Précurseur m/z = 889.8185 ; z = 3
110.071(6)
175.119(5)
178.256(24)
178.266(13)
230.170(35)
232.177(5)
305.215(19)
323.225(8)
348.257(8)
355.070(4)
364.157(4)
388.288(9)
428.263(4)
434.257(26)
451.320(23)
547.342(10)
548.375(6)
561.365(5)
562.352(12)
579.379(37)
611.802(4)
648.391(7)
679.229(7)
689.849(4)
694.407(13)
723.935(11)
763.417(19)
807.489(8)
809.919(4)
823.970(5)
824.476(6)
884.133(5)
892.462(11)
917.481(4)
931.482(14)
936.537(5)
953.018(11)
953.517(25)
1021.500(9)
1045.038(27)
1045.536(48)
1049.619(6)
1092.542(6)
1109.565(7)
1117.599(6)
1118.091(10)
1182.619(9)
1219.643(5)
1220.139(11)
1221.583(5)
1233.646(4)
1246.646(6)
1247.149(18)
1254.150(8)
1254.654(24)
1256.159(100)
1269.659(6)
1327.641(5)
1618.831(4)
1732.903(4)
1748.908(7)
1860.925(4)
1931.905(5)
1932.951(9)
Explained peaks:
1045.536,b(15)^2 isotope
579.379,y(2)
1045.038,b(15)^2
434.257,b(1)
953.517,y(13)^2 isotope
451.320,y(1)
305.215,cleaved tag
763.417,b(4)
694.407,y(3)
562.352,y(2)-NH3
892.462,b(5)
953.018,y(13)^2
723.935,y(9)^2
547.342,b(2)
1021.500,b(6)
807.489,y(4)
648.391,b(3)
824.476,y(11)^2 isotope
1092.542,b(7)
1117.599,y(16)^2
1049.619,y(6)
823.970,y(11)^2
936.537,y(5)
561.365,y(2)-H2O
884.133,p-NH3^3
1221.583,b(8)
809.919,b(11)^2
1618.831,b(11)
Possible peptides:
#1 [TMTpro]-ELTDEEAERLQLEIDQK[TMTpro] [99%]
Modified residues: a TMTpro tag on the N-terminus and a TMTpro tag on K17 | Elemental formula: C102[13C]14H193N25[15N]4O41 | Matched intensity: 48% | Taxon: Mus musculus | Observed mass: 2666.434 Da

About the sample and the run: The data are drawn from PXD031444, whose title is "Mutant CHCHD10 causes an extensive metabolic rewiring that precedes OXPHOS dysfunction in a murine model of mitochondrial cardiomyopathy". The sample derives from Mus musculus. Heart tissue was minced, homogenized and lysed in 9 M urea, 50 mM Tris pH 8 with phosphatase and protease inhibitors. LC-MS/MS was run on an Orbitrap Fusion Lumos. Sample details: material: heart. The protease here was trypsin. Peptides were fragmented with HCD and the spectra were recorded on Orbitrap Fusion Lumos.